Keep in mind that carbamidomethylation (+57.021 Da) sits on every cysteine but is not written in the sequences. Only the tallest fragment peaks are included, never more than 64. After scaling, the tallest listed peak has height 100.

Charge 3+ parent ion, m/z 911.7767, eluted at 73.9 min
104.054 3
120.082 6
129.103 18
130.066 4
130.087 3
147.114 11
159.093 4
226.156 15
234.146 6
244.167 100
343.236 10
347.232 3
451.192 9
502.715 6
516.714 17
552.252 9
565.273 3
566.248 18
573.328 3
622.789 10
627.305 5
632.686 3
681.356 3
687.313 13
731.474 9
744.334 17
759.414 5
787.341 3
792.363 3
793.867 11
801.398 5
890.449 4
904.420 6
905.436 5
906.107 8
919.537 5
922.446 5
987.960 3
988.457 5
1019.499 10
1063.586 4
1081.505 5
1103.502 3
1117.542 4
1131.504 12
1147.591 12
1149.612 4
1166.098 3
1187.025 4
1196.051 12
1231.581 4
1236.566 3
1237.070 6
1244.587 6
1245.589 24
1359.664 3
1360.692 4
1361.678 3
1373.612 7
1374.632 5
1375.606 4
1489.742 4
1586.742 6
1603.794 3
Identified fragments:
147.114,y1 +K
244.167,y2 +P
343.236,y3 +V
573.328,y5 +TE
759.414,y6 +W
890.449,y7 +M
1019.499,y8 +E
1147.591,y9 +K
1360.692,y11 +NV
1489.742,y12 +E
627.305,b5
787.341,b6 +C
451.192,b7++ +N
516.714,b8++ +M
1131.504,b9 +V
566.248,b9++
1244.587,b10 +L
622.789,b10++
1373.612,b11 +E
687.313,b11++
744.334,b12++ +N
1586.742,b13 +V
793.867,b13++
922.446,b15++ +KE
987.960,b16++ +M
1196.051,b19++ +WTE
1245.589,b20++ +V
129.103,y1-H2O
130.087,y1-NH3
226.156,y2-H2O
1187.025,b19-H2O++
1236.566,b20-H2O++
1237.070,b20-NH3++
906.107,precursor-NH3+++
104.054,imm(M)
120.082,imm(F)
159.093,imm(W)
988.457,b16++ 13C
Putative peptide: AFDRHCNMVLENVKEMWTEVPK
Confidence: secure, 99%
Next best: none
Mods: only the fixed ones; Precursor error: +7.7 ppm; Bonds covered: 16 of 21; Precursor neutral mass: 2732.308 Da

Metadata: The biological material was derived from Homo sapiens. Conditions of this sample: extract: whole proteome; method: triplex SILAC (light/medium/heavy), basic reversed-phase fractionation, Q Exactive; silac mix: light DMSO, medium lenalidomide 1 uM, heavy lenalidomide 10 uM; fraction: 20. Enzyme used for proteolysis: trypsin. The spectra were recorded with HCD fragmentation.